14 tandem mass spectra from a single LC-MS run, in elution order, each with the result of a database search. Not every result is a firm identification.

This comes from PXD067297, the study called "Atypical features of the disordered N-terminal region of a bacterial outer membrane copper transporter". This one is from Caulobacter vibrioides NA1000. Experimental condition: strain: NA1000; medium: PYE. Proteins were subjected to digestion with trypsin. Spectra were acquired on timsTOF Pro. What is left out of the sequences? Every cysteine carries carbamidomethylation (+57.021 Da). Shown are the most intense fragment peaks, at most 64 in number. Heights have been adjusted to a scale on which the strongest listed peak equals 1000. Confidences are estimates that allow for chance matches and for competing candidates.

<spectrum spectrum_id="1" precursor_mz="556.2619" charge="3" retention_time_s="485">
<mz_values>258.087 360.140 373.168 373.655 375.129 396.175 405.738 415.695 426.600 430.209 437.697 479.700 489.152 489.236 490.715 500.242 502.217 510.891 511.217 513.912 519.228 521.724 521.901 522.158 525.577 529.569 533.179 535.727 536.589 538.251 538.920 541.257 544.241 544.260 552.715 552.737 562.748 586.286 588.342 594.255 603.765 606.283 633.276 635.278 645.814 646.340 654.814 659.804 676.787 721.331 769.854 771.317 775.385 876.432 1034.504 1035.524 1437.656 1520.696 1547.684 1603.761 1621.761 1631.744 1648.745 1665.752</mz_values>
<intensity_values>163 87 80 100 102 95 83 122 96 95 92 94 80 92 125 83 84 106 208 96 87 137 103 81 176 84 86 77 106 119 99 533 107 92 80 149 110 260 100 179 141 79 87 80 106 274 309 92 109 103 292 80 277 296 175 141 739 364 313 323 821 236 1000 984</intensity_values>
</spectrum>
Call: none found

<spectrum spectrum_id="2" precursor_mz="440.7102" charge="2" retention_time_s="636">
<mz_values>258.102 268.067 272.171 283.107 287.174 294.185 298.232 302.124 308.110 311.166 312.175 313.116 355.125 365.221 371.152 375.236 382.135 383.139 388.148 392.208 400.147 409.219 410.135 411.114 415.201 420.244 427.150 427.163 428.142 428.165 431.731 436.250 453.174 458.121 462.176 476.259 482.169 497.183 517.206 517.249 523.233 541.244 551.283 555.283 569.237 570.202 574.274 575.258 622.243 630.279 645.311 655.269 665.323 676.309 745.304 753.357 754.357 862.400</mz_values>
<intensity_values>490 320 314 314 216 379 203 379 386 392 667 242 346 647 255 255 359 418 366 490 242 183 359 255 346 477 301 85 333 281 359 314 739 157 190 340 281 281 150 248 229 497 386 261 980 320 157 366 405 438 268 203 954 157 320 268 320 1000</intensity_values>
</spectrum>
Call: unknown

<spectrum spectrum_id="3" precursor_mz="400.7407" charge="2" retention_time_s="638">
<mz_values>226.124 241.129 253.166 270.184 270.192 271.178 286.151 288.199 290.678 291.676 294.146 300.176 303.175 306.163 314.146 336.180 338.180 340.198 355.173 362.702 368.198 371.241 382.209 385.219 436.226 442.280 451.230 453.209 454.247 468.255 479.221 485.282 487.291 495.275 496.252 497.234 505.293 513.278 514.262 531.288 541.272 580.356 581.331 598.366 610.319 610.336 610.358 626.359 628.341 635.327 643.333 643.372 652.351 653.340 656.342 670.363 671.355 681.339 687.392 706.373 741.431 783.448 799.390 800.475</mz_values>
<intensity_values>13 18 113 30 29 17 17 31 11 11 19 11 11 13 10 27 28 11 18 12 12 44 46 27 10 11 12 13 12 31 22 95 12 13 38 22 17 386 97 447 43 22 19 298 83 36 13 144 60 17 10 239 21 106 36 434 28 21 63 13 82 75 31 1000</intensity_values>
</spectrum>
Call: LRGADLR 0.60
Peak identities:
ion	m/z
b2-NH3+	253.166
b2+	270.192
y2-NH3+	271.178
y2+	288.199
y3-H2O+	385.219
a5+	485.282
b5-NH3+	496.252
b5+	513.278
y5-NH3+	514.262
y5+	531.288
a6+	598.366
b6+	626.359
y6-NH3+	670.363
y6+	687.392
precursor+	800.475

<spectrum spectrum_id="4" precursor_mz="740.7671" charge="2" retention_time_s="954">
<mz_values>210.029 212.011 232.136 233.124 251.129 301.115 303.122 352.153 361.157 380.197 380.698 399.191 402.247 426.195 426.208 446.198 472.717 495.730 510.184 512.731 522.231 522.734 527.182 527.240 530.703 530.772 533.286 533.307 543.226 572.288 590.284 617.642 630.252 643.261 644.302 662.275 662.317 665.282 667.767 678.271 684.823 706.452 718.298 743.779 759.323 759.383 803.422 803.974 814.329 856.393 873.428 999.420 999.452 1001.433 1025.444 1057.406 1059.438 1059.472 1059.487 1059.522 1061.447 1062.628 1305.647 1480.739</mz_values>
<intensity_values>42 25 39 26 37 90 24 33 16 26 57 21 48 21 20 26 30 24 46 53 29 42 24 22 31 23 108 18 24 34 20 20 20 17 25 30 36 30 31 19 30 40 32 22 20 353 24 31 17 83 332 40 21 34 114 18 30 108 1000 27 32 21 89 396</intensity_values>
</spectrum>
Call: no confident match

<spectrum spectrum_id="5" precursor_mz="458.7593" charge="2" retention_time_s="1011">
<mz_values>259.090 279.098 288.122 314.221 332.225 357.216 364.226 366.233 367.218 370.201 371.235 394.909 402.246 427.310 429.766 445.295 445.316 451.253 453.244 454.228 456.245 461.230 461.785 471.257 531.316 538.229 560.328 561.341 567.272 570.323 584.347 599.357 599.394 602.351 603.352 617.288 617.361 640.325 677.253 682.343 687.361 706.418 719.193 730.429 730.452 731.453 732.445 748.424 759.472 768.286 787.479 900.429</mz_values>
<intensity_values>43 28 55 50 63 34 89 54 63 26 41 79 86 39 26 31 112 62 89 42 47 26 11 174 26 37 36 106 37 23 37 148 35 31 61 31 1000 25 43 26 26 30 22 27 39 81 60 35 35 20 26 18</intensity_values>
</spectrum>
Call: DAIGDLKGK 0.55
Peak identities:
ion	m/z
y3-H2O+	314.221
y3+	332.225
y7-NH3++	357.216
y4+	445.316
b6-H2O+	567.272
y6-H2O+	599.357
y6+	617.361
y7+	730.452

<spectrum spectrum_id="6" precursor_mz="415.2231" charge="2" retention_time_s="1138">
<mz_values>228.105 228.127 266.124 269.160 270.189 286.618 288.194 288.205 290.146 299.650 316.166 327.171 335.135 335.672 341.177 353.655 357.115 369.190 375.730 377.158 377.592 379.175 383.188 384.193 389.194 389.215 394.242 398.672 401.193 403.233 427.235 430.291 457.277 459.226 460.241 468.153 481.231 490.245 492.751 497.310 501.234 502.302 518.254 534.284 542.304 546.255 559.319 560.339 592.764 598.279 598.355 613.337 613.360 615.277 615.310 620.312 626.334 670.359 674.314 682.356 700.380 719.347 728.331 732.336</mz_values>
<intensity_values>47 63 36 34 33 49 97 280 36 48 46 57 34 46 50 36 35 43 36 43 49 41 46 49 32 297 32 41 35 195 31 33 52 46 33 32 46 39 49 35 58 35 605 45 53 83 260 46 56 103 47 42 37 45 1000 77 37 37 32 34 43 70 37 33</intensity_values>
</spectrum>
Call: TLPEVDR 0.55
Peak identities:
ion	m/z
y2+	290.146
y5-NH3++	299.650
y3+	389.215
y4-NH3+	501.234
y4+	518.254
y5-NH3+	598.279
y5+	615.310

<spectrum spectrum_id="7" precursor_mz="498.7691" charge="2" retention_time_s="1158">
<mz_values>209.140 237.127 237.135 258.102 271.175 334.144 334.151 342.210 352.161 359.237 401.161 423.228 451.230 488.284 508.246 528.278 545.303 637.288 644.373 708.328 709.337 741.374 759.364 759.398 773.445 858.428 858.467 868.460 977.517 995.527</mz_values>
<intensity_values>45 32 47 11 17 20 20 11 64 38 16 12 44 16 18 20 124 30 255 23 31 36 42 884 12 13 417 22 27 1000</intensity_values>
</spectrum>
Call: HVDVGEALR picked at isotope +1 0.90
PTMs: none; Explained intensity: 93%
Peak identities:
ion	m/z
a2+	209.140
b2+	237.135
y2-NH3+	271.175
b3-H2O+	334.151
y3-NH3+	342.210
b3+	352.161
y3+	359.237
b4+	451.230
y4+	488.284
b5+	508.246
y5-NH3+	528.278
y5+	545.303
b6+	637.288
y6+	644.373
b7+	708.328
b7+ isotope	709.337
y7+	759.398
y8+	858.467
precursor+	995.527

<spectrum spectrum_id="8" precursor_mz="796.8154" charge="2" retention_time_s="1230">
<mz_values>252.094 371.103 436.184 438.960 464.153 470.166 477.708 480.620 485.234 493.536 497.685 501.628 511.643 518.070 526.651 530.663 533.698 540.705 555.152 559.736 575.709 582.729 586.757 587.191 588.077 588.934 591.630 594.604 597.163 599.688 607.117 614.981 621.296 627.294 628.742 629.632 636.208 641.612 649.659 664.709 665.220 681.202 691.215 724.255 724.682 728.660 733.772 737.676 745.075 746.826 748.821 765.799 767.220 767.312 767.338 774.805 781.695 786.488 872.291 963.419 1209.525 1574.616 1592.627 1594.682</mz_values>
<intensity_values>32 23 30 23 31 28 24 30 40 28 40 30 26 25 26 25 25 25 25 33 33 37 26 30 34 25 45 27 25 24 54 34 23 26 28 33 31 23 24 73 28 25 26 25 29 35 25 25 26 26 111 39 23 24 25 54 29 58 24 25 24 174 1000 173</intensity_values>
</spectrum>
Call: unassigned

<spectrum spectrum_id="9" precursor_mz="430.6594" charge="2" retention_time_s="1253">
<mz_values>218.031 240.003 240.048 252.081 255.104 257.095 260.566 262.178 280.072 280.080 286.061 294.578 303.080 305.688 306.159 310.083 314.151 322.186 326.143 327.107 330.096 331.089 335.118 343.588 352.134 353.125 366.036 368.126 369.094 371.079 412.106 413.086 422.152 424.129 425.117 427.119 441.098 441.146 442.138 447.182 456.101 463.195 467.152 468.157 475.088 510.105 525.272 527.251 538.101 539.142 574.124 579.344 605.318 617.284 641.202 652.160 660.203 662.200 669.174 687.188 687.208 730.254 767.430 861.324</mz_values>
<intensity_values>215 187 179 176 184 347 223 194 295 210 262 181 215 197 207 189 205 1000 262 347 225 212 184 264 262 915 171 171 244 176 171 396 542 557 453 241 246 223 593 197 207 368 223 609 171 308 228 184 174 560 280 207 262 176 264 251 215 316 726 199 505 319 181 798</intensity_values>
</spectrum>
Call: not identified

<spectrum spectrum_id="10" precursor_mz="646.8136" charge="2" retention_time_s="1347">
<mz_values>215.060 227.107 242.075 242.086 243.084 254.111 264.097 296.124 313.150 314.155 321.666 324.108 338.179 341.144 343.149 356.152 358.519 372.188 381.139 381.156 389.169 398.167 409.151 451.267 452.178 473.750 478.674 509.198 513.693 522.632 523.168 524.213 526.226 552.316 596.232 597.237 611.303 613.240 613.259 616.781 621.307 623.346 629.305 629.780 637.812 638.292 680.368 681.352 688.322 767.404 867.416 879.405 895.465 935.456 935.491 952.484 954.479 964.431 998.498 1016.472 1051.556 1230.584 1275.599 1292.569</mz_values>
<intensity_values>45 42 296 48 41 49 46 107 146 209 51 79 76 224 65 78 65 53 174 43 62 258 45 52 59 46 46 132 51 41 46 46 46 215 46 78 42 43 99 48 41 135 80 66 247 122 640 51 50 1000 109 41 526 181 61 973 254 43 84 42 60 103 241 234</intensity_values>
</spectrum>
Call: no reliable match

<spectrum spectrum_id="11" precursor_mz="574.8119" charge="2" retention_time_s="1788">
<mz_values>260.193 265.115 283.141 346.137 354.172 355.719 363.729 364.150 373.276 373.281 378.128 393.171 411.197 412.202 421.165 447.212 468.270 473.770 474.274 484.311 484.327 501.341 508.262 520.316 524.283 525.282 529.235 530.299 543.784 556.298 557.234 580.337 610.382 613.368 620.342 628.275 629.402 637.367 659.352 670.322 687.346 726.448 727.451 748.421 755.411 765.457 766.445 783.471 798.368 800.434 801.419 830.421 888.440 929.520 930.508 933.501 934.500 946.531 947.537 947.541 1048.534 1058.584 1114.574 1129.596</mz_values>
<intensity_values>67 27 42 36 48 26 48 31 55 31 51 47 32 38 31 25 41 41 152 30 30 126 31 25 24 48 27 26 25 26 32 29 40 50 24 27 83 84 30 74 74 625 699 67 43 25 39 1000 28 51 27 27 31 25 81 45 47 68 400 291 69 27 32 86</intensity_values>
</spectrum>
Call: none found
A peptide near this m/z would explain some peaks: AEYGPQQILK/2 at m/z 573.81, with b3+ 364.150, y3+ 373.281, y4+ 501.341, y5+ 629.402, y6+ 726.448, y7+ 783.471, y8+ 946.531

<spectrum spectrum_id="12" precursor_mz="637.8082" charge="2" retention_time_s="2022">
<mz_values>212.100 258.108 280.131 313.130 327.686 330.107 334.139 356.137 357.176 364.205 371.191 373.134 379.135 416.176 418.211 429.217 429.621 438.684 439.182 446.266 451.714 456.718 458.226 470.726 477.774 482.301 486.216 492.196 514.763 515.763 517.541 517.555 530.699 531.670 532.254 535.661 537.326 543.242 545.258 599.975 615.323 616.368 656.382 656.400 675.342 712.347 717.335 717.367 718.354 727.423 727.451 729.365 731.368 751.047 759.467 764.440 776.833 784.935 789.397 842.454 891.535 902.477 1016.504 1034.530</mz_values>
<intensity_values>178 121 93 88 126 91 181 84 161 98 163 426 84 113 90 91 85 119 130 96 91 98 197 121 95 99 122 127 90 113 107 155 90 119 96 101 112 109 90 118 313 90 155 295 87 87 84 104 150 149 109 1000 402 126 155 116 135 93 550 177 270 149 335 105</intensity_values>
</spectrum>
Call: unidentified

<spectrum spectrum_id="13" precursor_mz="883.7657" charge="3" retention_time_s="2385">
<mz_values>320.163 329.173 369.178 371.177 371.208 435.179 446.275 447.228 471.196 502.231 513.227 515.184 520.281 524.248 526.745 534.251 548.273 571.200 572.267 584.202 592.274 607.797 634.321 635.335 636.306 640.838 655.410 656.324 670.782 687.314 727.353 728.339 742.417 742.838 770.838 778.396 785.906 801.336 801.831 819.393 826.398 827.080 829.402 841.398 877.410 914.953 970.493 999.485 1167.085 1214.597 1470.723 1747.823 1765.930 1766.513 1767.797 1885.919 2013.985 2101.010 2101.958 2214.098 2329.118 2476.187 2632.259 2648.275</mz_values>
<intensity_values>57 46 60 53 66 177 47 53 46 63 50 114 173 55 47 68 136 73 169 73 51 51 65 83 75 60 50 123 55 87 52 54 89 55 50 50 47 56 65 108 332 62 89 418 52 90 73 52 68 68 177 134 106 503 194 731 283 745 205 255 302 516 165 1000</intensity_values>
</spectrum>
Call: unassigned
A peptide near this m/z would explain some peaks: TAFDLSQGGESELVEAGKGEYYAVK/3 at m/z 883.43, with b3+ 320.163, b5+ 548.273, b9+ 877.410, y18+ 1885.919, y19+ 2013.985, y20+ 2101.010, y21+ 2214.098, y22+ 2329.118, y23+ 2476.187

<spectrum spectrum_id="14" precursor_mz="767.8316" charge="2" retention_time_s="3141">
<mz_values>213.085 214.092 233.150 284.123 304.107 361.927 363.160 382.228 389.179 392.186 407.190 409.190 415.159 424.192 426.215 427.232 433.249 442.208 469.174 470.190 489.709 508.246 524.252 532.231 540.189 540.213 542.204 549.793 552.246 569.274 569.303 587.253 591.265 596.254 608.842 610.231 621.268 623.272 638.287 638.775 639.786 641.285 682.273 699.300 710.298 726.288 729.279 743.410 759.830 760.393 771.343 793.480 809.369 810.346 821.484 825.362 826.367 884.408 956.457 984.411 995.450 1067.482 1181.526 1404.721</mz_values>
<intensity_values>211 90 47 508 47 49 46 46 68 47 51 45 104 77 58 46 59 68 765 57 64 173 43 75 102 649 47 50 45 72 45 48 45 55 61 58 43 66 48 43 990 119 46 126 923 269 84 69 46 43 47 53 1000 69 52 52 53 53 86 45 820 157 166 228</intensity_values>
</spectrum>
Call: no reliable match